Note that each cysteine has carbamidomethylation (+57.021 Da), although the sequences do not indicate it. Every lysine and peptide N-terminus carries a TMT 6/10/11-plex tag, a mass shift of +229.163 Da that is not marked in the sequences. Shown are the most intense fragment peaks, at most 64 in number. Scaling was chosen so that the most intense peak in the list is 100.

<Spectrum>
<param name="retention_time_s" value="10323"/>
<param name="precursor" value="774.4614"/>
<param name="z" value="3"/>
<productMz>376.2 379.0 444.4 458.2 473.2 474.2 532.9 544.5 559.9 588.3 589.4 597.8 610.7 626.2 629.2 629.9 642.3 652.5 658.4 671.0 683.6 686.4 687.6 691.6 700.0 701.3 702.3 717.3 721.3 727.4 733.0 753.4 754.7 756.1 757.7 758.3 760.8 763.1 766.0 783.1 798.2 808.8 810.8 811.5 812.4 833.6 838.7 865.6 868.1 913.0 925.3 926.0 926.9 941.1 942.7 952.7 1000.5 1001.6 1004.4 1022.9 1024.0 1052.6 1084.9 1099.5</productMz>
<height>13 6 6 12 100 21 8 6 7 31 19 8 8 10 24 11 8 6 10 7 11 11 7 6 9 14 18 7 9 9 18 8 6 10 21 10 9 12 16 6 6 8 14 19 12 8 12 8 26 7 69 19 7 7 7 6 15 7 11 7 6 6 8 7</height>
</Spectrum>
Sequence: SQLVVMLQELLHIDPK (very high, 99%)
Modified residues: only the fixed ones
Calculated mass: 2320.3594 Da
Precursor mass error: +1.3 ppm
Explained intensity: 36%
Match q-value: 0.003
Source protein: Narbonolide/10-deoxymethynolide synthase PikA1 (PAPYR_8948, A0ABQ8U9J5)
Location: 906-921
Measured neutral mass: 2320.362 Da
Termini: one end was not made by the enzyme
Residues the ladder does not order: S1-L7, Q8-E9, L11-H12
Fragment assignments: y1 at 376.2, y2 at 473.2, y3 at 588.3, y4 at 701.3, y7^2 at 532.9, b7 at 1000.5, b10^2 at 686.4, b12^2 at 810.8, b14^2 at 925.3, y2 13C at 474.2, b7 13C at 1001.6

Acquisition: The analysed material came from Paratrimastix pyriformis. Sample details: material: cells; tmt channels: differential centrifugation subcellular fractions (LOPIT). Enzyme: trypsin. The fragmentation method was CID, and the measurements were made on Orbitrap Fusion. Expect fragment mass errors of up to 0.5 m/z.